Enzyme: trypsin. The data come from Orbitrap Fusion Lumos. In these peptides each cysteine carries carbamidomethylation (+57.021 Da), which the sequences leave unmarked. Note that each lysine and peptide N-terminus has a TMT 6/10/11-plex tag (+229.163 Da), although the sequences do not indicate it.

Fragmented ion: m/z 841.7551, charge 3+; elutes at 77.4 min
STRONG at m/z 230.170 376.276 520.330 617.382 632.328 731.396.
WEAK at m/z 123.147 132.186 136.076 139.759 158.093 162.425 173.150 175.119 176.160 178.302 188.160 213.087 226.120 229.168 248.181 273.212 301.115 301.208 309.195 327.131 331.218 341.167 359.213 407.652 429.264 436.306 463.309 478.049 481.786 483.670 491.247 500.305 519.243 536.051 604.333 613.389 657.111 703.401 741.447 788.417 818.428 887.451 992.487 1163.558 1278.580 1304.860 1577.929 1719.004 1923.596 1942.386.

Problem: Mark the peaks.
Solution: 376.276 y1, 463.309 y2, 520.330 y3, 617.382 y4, 309.195 y4++, 359.213 b1, 519.243 b2, 632.328 b3, 731.396 b4, 818.428 b5, 992.487 b7, 1163.558 b9, 1278.580 b10, 887.451 b6-H2O, 331.218 a1, 491.247 a2, 604.333 a3, 703.401 a4, 301.115 int ENG, 230.170 intact tag

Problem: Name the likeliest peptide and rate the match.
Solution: ECLVSSSGNDNTENGLPGSK
Match confidence: high, 99%
Could also be: none close

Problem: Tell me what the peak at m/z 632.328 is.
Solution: m/z 632.328 corresponds to b3, i.e. the first 3 residues (ECL), charge 1+.

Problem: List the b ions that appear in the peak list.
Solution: b1, b2, b3, b4, b5, b7, b9 and b10.

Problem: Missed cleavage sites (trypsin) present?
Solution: Missed sites: 0.

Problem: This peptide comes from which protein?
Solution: Sodium channel regulatory subunit beta-4 (Scn4b, Q7M729), residues 200 to 219.